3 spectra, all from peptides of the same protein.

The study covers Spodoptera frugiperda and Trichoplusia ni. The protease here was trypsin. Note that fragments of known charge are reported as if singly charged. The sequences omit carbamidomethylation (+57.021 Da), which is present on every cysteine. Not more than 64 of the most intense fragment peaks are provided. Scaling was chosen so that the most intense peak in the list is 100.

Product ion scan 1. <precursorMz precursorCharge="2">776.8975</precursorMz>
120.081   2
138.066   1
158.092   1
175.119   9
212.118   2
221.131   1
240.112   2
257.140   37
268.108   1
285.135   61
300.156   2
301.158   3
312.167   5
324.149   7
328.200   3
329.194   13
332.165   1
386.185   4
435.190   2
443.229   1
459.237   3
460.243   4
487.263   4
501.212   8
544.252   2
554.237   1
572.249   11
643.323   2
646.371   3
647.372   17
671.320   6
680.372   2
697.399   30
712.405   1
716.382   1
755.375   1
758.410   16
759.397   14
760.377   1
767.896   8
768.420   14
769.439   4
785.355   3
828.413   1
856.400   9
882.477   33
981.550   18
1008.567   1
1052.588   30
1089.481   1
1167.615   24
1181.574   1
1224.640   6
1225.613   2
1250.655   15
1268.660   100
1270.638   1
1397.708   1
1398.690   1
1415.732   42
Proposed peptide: HFTDAVNAPLGTPGR
Assignment confidence: confident
What each peak is:
120.081   2 <imm F>
138.066   1 <none>
158.092   1 <y1-NH3+>
175.119   9 <y1+>
212.118   2 <none>
221.131   1 <none>
240.112   2 <none>
257.140   37 <a2+>
268.108   1 <none>
285.135   61 <b2+>
300.156   2 <none>
301.158   3 <none>
312.167   5 <y3-NH3+>
324.149   7 <none>
328.200   3 <none>
329.194   13 <y3+>
332.165   1 <none>
386.185   4 <b3+>
435.190   2 <internal FTDA>
443.229   1 <none>
459.237   3 <none>
460.243   4 <none>
487.263   4 <y5+>
501.212   8 <b4+>
544.252   2 <a5+>
554.237   1 <b5-H2O+>
572.249   11 <b5+>
643.323   2 <a6+>
646.371   3 <none>
647.372   17 <none>
671.320   6 <b6+>
680.372   2 <y7-NH3+>
697.399   30 <y7+>
712.405   1 <none>
716.382   1 <none>
755.375   1 <none>
758.410   16 <none>
759.397   14 <none>
760.377   1 <none>
767.896   8 <p-H2O++>
768.420   14 <none>
769.439   4 <none>
785.355   3 <b7+>
828.413   1 <none>
856.400   9 <b8+>
882.477   33 <y9+>
981.550   18 <y10+>
1008.567   1 <none>
1052.588   30 <y11+>
1089.481   1 <none>
1167.615   24 <y12+>
1181.574   1 <none>
1224.640   6 <none>
1225.613   2 <none>
1250.655   15 <y13-H2O+>
1268.660   100 <y13+>
1270.638   1 <none>
1397.708   1 <y14-H2O+>
1398.690   1 <y14-NH3+>
1415.732   42 <y14+>

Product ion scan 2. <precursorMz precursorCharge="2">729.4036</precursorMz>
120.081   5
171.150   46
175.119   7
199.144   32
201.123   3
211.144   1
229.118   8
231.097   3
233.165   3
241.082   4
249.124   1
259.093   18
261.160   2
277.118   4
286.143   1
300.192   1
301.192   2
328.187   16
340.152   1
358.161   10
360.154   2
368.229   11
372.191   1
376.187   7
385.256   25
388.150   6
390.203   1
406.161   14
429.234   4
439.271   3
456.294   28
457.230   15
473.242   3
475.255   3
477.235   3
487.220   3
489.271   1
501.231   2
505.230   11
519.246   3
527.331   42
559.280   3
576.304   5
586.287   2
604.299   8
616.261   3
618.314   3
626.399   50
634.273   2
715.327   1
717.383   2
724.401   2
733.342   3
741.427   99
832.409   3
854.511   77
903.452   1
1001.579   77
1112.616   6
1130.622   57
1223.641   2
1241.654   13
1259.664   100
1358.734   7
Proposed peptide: VVEEFIDVAAPLR
Assignment confidence: confident
What each peak is:
120.081   5 <imm F>
171.150   46 <a2+>
175.119   7 <y1+>
199.144   32 <b2+>
201.123   3 <internal VE-CO>
211.144   1 <internal PL>
229.118   8 <internal VE>
231.097   3 <internal EE-CO>
233.165   3 <internal FI-CO>
241.082   4 <internal EE-H2O>
249.124   1 <internal EF-CO>
259.093   18 <internal EE>
261.160   2 <internal FI>
277.118   4 <internal EF>
286.143   1 <internal DVA>
300.192   1 <a3+>
301.192   2 <none>
328.187   16 <b3+>
340.152   1 <internal VEE-H2O>
358.161   10 <internal VEE>
360.154   2 <none>
368.229   11 <y3-NH3+>
372.191   1 <internal EFI-H2O>
376.187   7 <internal FID>
385.256   25 <y3+>
388.150   6 <internal EEF-H2O>
390.203   1 <internal EFI>
406.161   14 <internal EEF>
429.234   4 <a4+>
439.271   3 <y4-NH3+>
456.294   28 <y4+>
457.230   15 <b4+>
473.242   3 <none>
475.255   3 <internal FIDV>
477.235   3 <none>
487.220   3 <none>
489.271   1 <none>
501.231   2 <none>
505.230   11 <internal VEEF>
519.246   3 <internal EEFI>
527.331   42 <y5+>
559.280   3 <none>
576.304   5 <a5+>
586.287   2 <b5-H2O+>
604.299   8 <b5+>
616.261   3 <none>
618.314   3 <none>
626.399   50 <y6+>
634.273   2 <none>
715.327   1 <none>
717.383   2 <b6+>
724.401   2 <y7-NH3+>
733.342   3 <none>
741.427   99 <y7+>
832.409   3 <b7+>
854.511   77 <y8+>
903.452   1 <none>
1001.579   77 <y9+>
1112.616   6 <y10-H2O+>
1130.622   57 <y10+>
1223.641   2 <none>
1241.654   13 <y11-H2O+>
1259.664   100 <y11+>
1358.734   7 <y12+>

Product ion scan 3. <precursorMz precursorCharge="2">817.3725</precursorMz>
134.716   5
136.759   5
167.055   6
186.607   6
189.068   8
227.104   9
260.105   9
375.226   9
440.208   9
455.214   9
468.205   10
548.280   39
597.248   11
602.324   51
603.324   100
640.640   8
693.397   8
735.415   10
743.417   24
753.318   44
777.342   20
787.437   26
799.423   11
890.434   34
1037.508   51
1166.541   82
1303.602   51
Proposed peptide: MGAAHEFLNDSSAQR
Assignment confidence: confident
What each peak is:
134.716   5 <none>
136.759   5 <none>
167.055   6 <none>
186.607   6 <none>
189.068   8 <b2+>
227.104   9 <none>
260.105   9 <b3+>
375.226   9 <none>
440.208   9 <a5+>
455.214   9 <none>
468.205   10 <b5+>
548.280   39 <y5+>
597.248   11 <b6+>
602.324   51 <none>
603.324   100 <none>
640.640   8 <none>
693.397   8 <none>
735.415   10 <none>
743.417   24 <none>
753.318   44 <none>
777.342   20 <y7+>
787.437   26 <none>
799.423   11 <none>
890.434   34 <y8+>
1037.508   51 <y9+>
1166.541   82 <y10+>
1303.602   51 <y11+>

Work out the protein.
Vinculin (LOC113497872, A0A7E5VYM8, Trichoplusia ni).

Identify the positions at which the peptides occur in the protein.
MGAAHEFLNDSSAQR (276-290), VVEEFIDVAAPLR (485-497), HFTDAVNAPLGTPGR (498-512).

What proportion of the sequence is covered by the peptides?
4%, that is 43 of 967 residues.